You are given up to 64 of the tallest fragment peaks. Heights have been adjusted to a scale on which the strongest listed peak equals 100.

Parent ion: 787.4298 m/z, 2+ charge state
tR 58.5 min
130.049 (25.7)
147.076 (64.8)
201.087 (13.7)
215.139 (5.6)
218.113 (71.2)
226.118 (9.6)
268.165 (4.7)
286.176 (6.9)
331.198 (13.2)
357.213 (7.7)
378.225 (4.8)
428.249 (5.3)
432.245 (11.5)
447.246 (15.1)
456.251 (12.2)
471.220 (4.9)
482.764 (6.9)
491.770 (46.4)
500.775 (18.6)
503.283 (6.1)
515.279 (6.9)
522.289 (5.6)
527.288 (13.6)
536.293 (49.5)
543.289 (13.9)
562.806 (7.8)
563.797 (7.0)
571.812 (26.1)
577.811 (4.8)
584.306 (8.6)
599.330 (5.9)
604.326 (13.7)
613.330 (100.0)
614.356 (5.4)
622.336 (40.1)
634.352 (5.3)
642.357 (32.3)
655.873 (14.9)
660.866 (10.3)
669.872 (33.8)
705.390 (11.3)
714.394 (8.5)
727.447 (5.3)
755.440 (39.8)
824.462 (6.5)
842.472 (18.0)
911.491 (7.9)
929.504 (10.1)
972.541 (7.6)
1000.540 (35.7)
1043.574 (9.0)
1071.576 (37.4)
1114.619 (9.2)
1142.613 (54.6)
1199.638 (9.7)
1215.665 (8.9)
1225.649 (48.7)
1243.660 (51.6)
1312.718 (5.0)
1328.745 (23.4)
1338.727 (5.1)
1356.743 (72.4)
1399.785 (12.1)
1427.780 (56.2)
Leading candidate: ERGTVVLSSAAATLAQ - 90%; else REGTVVLSSAAATLAQ - 5%
Mass error: -1.3 ppm | Backbone bonds with an ion: 11 of 15 | Order taken from the database: E1-V5
Explained peaks for the first candidate: y1-NH3+ = 130.049 | y1+ = 147.076 | y2-NH3+ = 201.087 | int(TL) = 215.139 | y2+ = 218.113 | int(ATL-H2O) = 268.165 | int(ATL) = 286.176 | y3+ = 331.198 | int(GTVV) = 357.213 | y4+ = 432.245 | b9-H2O++ = 456.251 | b10-H2O++ = 491.770 | b10++ = 500.775 | y5+ = 503.283 | b11-H2O++ = 527.288 | b11++ = 536.293 | b5+ = 543.289 | b12-H2O++ = 562.806 | b12++ = 571.812 | b13-H2O++ = 613.330 | b13++ = 622.336 | b6+ = 642.357 | b14-H2O++ = 669.872 | b15-H2O++ = 705.390 | b15++ = 714.394 | a7+ = 727.447 | b7+ = 755.440 | b8-H2O+ = 824.462 | b8+ = 842.472 | b9-H2O+ = 911.491 | b9+ = 929.504 | a10+ = 972.541 | b10+ = 1000.540 | b11+ = 1071.576 | a12+ = 1114.619 | b12+ = 1142.613 | a13+ = 1215.665 | b13-H2O+ = 1225.649 | b13+ = 1243.660 | a14+ = 1328.745 | b14-H2O+ = 1338.727 | b14+ = 1356.743 | a15+ = 1399.785 | b15+ = 1427.780

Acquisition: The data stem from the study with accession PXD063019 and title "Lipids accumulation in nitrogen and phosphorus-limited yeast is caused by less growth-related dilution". Species listed for the study: Yarrowia lipolytica and Rhodotorula toruloides. Sample conditions: strain: IFO0880; material: cells; method: label-free data-dependent acquisition, Orbitrap Fusion Lumos. Proteins were digested with trypsin. Fragmentation method: HCD.